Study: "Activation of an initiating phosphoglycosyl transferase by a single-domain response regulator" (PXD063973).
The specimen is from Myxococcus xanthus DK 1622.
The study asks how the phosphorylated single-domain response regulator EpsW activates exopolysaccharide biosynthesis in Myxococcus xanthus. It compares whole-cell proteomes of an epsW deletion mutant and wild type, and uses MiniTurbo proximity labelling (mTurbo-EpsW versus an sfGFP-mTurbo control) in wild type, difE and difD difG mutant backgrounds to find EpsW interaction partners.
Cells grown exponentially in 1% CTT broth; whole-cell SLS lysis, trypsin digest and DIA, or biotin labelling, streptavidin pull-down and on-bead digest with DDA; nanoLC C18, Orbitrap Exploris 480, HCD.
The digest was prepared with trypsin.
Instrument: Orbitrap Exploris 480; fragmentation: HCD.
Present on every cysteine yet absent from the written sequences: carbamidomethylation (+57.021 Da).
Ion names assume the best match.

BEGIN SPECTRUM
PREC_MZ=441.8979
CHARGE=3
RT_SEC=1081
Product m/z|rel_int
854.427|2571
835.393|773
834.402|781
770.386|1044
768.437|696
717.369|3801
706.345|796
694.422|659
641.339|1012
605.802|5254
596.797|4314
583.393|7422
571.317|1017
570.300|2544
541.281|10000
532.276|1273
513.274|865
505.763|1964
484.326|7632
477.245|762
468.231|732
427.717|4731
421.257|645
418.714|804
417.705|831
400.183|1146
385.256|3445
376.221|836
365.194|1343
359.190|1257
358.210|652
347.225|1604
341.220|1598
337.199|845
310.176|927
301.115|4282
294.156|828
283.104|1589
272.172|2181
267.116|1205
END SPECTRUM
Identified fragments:
m/z 376.221: y3
m/z 513.274: y4
m/z 570.300: y5
m/z 717.369: y6
m/z 359.190: y6^2+
m/z 854.427: y7
m/z 427.717: y7^2+
m/z 505.763: y9^2+
m/z 541.281: y10^2+
m/z 605.802: y11^2+
m/z 358.210: y3-H2O
m/z 418.714: y7-H2O^2+
m/z 532.276: y10-H2O^2+
m/z 596.797: y11-H2O^2+
m/z 294.156: internal GVH
m/z 365.194: internal AGVH
Peptide matches:
* LEAGVHFGHQTK, probability 99%
PTMs: none | Formula: C59H90N18O17 | Monoisotopic mass: 1322.6731 Da | Share of listed intensity explained: 50% | Bond coverage: 8 of 11 | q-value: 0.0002 | Taxon: Myxococcus xanthus | Peptide ends: one end was not made by the enzyme | Order not fixed by the main ion series: G4-V5, Q10-K12